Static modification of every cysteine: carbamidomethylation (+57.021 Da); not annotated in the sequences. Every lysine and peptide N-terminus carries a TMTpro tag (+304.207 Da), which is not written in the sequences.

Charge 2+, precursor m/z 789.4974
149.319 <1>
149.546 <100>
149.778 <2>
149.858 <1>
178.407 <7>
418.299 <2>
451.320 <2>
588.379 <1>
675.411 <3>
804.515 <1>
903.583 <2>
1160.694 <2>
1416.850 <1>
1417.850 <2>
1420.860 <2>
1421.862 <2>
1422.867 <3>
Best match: IATTLVSHK [90%]
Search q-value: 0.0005; Source protein: Rabankyrin-5 (ANKFY1, Q9P2R3); Organism: Homo sapiens; Neutral mass: 1576.980 Da; Cleavage: one end was not made by the enzyme; Residues the ladder does not order: A2-L5
Matched peaks: 451.32 is y1; 588.38 is y2; 675.41 is y3; 1160.69 is y8; 418.30 is b1; 804.52 is b5; 903.58 is b6

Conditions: The sample derives from Homo sapiens. Digestion protease: trypsin. Instrument used: Orbitrap Fusion Lumos. Fragmentation used: HCD.